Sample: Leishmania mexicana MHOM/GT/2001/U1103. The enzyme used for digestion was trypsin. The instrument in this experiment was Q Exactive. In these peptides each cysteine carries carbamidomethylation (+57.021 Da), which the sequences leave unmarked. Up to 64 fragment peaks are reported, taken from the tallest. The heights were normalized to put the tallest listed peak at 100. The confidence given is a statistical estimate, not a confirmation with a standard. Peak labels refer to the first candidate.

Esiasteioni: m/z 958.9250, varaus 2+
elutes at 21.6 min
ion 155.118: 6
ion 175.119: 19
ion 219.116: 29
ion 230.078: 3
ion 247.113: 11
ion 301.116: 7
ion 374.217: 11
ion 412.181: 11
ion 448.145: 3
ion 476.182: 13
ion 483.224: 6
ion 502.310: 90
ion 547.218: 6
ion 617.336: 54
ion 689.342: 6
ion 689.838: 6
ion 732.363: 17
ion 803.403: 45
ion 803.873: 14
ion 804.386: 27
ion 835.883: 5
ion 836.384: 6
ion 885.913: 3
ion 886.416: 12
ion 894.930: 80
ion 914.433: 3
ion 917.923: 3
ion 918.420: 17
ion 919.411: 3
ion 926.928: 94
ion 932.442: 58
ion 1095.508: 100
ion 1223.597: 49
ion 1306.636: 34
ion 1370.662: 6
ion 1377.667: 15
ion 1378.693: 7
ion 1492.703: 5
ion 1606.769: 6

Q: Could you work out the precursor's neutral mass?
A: The m/z less the proton mass (1.00728), all multiplied by 2, is 1915.835 Da.

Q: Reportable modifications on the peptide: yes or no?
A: Yes, specifically oxidation on M1 and oxidation on M6.

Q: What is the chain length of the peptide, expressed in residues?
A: Residues: 16.

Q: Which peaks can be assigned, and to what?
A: 175.119 y1 +R, 374.217 y3 +AQ, 502.310 y4 +K, 617.336 y5 +D, 732.363 y6 +D, 803.403 y7 +A, 932.442 y8 +E, 1095.508 y9 +Y, 1223.597 y10 +K, 835.883 y14++, 247.113 b2 +M[+15.9949]V, 476.182 b4 +ND, 547.218 b5 +A, 914.433 y8-H2O, 1306.636 y11-CH4SO, 1492.703 y13-CH4SO, 803.873 y14-CH4SO++, 412.181 b4-CH4SO, 483.224 b5-CH4SO, 219.116 a2, 926.928 prec-CH4SO++, 230.078 ND internal, 301.116 NDA internal, 836.384 y14++ 13C

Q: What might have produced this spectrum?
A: M[+15.9949]VNDAM[+15.9949]KYEADDKAQR 99%